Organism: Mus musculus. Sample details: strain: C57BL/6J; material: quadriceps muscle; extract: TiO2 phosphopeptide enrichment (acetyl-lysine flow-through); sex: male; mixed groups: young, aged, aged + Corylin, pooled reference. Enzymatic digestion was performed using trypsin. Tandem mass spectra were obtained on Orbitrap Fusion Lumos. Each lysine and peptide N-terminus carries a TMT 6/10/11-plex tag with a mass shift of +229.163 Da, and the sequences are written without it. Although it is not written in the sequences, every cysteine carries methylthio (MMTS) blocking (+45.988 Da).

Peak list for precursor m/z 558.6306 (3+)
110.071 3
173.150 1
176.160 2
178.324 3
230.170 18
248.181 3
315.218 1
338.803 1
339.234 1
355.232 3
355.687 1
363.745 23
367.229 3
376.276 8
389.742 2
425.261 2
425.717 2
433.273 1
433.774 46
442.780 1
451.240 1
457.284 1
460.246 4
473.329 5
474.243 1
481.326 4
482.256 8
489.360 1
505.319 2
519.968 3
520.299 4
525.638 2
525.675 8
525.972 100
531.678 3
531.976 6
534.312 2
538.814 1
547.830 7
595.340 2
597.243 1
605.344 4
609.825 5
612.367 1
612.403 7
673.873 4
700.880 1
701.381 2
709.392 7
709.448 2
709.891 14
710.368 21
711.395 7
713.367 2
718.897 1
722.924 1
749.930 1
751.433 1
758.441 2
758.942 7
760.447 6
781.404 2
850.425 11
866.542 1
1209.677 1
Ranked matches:
1. HDLDAS[Phospho]PPRK (near certain, 99%)
Formula: C64[13C]8H119N18[15N]2O23P; Monoisotopic mass: 1672.8704 Da; Organism: Mus musculus; Order taken from the database: P8-R9
Annotated peaks:
376.276	y1
315.218	y3^2
363.745	y4^2
367.229	b1
482.256	b2
595.340	b3
710.368	b4
355.687	b4^2
781.404	b5
612.403	y3-17
355.232	y4-17^2
866.542	y6-98
433.774	y6-98^2
547.830	y8-98^2
1209.677	y9-98
605.344	y9-98^2
850.425	b6-98
425.717	b6-98^2
474.243	b7-98^2
339.234	a1
525.972	parent-98^3
110.071	imm(H)
230.170	whole tag